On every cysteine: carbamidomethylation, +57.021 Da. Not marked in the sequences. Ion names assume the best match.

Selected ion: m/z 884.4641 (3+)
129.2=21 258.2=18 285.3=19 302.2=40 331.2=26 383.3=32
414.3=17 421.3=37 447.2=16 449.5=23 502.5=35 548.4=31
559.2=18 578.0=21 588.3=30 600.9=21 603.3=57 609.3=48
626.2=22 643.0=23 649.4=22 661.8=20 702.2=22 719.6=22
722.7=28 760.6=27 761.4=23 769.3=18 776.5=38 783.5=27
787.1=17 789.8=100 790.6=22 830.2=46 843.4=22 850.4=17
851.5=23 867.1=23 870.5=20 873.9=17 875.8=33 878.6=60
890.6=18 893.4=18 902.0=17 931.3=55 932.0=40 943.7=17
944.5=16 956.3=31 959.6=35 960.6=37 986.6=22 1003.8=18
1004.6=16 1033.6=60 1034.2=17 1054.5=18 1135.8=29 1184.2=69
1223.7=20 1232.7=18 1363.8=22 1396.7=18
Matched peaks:
* 447.2 = y4+
* 548.4 = y5+
* 331.2 = y6++
* 776.5 = y7+
* 769.3 = y14++
* 931.3 = y17++
* 1033.6 = y19++
* 1135.8 = y21++
* 1184.2 = y22++
* 789.8 = y22+++
* 285.3 = b3+
* 986.6 = b10+
* 258.2 = y2-NH3+
* 760.6 = y14-H2O++
* 421.3 = b5-H2O+
* 870.5 = b9-NH3+
* 878.6 = prec-H2O+++
Plausible peptides:
* NGIPGFFGPVQISDAFN[Deamidated]LDLTATKK [70%]
* NGIPGFFGPVQ[Deamidated]ISDAFNLDLTATKK [5%]
* another sequence or form [25%]
The site of the modification is ambiguous.

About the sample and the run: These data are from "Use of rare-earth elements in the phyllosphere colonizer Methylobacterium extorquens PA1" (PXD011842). Biological source: Methylorubrum extorquens PA1. Sample conditions: strain: PA1; material: bacterial cells. Digestion enzyme: trypsin. Spectra from Orbitrap Fusion, fragmentation method HCD. Fragment masses are of low resolution, good to about 0.5 m/z.